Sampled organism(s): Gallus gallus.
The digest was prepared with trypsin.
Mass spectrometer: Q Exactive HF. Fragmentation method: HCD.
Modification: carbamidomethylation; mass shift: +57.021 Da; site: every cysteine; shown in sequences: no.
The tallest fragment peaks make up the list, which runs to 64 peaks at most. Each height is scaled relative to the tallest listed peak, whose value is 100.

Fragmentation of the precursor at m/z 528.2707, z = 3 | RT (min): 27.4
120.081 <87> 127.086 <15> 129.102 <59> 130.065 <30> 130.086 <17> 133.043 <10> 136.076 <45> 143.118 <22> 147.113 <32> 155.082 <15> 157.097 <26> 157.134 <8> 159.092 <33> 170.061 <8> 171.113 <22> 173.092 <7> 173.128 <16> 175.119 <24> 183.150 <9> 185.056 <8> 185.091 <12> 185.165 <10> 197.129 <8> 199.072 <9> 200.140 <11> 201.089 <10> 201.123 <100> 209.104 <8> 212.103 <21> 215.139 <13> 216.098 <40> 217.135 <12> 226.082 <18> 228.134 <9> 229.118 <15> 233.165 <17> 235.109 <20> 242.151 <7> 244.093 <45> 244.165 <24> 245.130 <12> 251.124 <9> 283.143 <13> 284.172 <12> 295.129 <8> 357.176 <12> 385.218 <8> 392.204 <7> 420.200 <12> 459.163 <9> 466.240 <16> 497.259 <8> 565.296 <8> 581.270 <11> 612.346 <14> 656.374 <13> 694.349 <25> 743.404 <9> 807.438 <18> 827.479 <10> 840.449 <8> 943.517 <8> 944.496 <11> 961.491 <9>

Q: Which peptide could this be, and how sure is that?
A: NEIPNAHILDQYR
How sure: 99%

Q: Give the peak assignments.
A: Y immonium (136.076), y1 (175.119), a2 (216.098), b2-H2O (226.082), b2 (244.093), int PNA (283.143), b3 (357.176), int PNAH (420.200), y3 (466.240), y9^2 (565.296), y4 (581.270), y5 (694.349), y6 (807.438), y7 (944.496)

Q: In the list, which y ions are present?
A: y1, y3, y4, y5, y6, y7 and y9.

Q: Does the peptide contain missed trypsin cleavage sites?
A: None present.